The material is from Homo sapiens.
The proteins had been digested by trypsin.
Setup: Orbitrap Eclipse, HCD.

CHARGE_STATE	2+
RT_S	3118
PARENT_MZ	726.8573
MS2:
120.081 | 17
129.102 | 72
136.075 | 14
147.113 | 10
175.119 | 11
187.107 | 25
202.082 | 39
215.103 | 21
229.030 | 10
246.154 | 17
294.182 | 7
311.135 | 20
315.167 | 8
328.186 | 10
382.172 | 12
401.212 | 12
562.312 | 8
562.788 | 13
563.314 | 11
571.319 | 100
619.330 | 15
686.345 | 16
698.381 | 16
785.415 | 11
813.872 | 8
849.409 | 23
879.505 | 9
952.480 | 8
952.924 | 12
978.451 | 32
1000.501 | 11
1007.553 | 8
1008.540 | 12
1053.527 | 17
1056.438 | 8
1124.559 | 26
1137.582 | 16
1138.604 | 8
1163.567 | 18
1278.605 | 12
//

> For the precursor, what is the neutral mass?
Computed: 1451.700 Da. Method: (m/z − 1.00728) × 2.

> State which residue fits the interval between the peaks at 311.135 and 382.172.
The step is 71.037; alanine (A) has residue mass 71.037 and matches it.

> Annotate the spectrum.
175.119 y1 +R, 401.212 y3 +PE, 698.381 y6 +PSL, 785.415 y7 +S, 1000.501 y9 +SQ, 311.135 b3 +(pyro)-QQA, 382.172 b4 +A, 1278.605 b13, 1053.527 y10-18, 1124.559 y11-18, 562.788 y11-18^2

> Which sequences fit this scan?
(pyro)-QQAAASQSPSLPER (firm)
Looks chimeric with: KFYDANYDGKEYDPVEAR (3+, m/z 727.34): 246.154 y2, 571.319 y5, 686.345 y6, 849.409 y7, 978.451 y8, 1163.567 y10